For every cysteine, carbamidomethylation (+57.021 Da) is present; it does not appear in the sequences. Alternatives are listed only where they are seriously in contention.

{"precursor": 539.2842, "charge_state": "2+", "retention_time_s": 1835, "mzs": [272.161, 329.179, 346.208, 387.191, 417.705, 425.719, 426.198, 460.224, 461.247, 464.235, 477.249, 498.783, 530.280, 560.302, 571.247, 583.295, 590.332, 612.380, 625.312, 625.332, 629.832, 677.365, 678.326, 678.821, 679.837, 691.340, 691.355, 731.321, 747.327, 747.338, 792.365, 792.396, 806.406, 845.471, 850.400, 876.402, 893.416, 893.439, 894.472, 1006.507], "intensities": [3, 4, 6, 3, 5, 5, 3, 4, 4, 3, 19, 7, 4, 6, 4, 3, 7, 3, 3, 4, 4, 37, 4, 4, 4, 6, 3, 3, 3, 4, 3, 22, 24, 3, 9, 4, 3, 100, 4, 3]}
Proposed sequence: AISESIMQAK
Chance of being right: 99%
PTMs: none; Elemental formula: C45H80N12O16S; Theoretical neutral mass: 1076.5536 Da; Error: +0.2 ppm; Cleavages seen: 6 of 9; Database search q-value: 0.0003; Organism: Candidatus Lokiarchaeum; Measured neutral mass: 1076.554 Da; Order taken from the database: A1-I2, Q8-K10
Ion assignments:
  272.161 b3
  329.179 y3-NH3
  346.208 y3
  460.224 y4-NH3
  477.249 y4
  530.280 precursor-H2O 2+
  590.332 y5
  677.365 y6
  806.406 y7
  893.439 y8

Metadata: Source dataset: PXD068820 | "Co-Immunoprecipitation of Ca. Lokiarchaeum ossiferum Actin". Sample organism: Candidatus Lokiarchaeum ossiferum. Experimental condition: material: formaldehyde-crosslinked cell lysate; treatment: anti-Lokiactin antibody pull-down; extract: immunoprecipitation, on-bead digest. The protein sample was treated with trypsin for digestion. MS used: timsTOF HT.